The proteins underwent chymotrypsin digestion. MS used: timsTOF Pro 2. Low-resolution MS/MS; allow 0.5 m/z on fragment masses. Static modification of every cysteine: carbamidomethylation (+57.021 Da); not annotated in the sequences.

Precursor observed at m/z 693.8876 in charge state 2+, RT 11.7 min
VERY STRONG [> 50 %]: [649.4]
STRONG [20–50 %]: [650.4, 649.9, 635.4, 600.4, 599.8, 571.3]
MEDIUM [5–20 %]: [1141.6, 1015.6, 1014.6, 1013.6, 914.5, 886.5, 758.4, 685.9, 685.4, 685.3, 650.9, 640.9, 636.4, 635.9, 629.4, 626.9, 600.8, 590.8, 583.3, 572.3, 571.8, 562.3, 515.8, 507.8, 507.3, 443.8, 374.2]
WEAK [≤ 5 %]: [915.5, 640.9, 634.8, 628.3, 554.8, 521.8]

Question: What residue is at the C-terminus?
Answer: Alanine [A].

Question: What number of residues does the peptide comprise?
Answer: 14 amino acid residues.

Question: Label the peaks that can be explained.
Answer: y4 = 374.2; y6 +VV = 572.3; y10 = 1015.6; b10 = 1013.6; b10(2+) = 507.3; b11 +Q = 1141.6; b11(2+) = 571.3; b12(2+) +G = 599.8; b13(2+) +V = 649.4; y13-H2O(2+) = 635.4; a9 = 886.5; y9 or b9 = 914.5; b10 13C = 1014.6

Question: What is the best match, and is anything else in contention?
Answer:
#1 VGSKTREGVVQGVA - 99%

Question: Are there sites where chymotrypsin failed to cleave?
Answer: No site was missed.

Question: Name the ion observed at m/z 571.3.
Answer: The peak at m/z 571.3 is the ion b11(2+), which here means the first 11 residues (VGSKTREGVVQ), charge 2+.